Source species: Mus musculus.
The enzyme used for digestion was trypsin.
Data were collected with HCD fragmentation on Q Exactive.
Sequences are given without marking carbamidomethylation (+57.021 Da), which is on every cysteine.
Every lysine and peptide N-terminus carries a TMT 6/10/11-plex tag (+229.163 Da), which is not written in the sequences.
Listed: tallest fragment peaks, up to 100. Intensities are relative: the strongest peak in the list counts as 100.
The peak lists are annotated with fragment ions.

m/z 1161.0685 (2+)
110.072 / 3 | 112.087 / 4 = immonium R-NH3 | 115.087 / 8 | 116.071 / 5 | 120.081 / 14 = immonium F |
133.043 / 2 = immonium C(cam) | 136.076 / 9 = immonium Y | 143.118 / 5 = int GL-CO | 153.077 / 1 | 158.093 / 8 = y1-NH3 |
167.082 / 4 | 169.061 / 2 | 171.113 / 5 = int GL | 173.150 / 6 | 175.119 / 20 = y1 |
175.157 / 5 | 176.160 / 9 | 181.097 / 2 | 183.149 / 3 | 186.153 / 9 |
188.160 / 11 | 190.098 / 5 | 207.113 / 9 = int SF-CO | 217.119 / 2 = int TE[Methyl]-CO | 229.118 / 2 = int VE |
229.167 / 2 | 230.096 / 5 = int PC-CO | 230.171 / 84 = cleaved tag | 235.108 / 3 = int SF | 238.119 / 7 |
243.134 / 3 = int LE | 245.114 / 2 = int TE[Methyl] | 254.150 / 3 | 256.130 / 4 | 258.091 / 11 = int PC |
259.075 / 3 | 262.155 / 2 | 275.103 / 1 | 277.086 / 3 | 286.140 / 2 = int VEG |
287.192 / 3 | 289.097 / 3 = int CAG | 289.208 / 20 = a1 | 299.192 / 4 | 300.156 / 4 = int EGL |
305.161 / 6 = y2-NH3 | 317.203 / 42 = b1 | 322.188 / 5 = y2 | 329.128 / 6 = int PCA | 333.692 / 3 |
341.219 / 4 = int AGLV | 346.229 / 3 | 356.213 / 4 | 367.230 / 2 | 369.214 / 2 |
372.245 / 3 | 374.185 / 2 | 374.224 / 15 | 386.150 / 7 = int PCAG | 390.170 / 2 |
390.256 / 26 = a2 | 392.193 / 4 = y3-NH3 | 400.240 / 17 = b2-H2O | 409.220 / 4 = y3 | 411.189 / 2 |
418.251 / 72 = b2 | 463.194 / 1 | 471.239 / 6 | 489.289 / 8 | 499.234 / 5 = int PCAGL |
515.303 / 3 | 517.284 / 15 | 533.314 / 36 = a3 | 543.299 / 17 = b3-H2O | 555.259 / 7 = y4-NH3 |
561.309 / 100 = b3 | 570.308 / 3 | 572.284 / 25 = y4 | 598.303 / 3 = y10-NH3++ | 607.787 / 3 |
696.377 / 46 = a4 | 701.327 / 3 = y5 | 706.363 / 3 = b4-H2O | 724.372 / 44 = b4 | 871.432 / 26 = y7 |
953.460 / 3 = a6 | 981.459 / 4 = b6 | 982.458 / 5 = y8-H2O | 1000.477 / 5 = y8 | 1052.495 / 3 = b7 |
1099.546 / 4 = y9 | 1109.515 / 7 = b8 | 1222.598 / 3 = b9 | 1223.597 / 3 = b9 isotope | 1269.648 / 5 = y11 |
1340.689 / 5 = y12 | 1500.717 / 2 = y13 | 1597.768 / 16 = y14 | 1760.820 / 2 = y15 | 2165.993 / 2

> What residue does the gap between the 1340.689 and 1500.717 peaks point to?
The gap is 160.028, which matches cysteine (C) with carbamidomethylation, residue mass 160.031.

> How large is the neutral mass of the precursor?
Applying (m/z − 1.00728) × 2 yields 2320.122 Da.

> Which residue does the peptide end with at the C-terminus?
Arginine, symbol R.

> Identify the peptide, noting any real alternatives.
STE[Methyl]YPCAGLVEGLEYSFR
Match probability: 0.90